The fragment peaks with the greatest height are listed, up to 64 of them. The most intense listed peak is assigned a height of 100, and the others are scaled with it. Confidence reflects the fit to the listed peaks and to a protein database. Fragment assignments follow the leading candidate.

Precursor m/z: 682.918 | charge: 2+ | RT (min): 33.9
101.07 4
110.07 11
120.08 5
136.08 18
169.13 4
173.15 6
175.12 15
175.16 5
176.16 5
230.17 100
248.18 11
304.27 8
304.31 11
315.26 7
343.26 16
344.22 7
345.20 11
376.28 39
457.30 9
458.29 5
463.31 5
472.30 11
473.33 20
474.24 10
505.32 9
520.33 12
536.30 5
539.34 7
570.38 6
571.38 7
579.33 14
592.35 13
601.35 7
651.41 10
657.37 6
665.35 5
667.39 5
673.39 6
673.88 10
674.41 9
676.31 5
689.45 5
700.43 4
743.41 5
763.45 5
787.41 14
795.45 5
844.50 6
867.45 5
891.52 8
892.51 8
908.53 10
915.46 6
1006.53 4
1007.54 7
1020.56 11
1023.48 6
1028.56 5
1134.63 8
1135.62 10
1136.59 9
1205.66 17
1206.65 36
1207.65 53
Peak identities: y1 at 376.28, y2 at 539.34, y3 at 667.39, y4 at 795.45, y5 at 908.53, b1 at 344.22, b2 at 457.30, b3 at 570.38, y5-17 at 891.52, parent-17^2+ at 674.41, imm Q at 101.07, imm Y at 136.08, intact tag at 230.17
Potential peptides: {"[TMT6plex]-NIIQQYK[TMT6plex]": "very low, 30%", "[TMT6plex]-NLIQQYK[TMT6plex]": "very low, 30%", "[TMT6plex]-NLLQQYK[TMT6plex]": "very low, 30%"}
Neutral mass: 1363.821 Da

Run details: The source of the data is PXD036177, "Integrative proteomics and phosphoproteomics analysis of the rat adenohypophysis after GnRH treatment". The sample was obtained from Rattus norvegicus. Proteins were cut into peptides with trypsin. How were the spectra acquired? On Q Exactive HF, using HCD.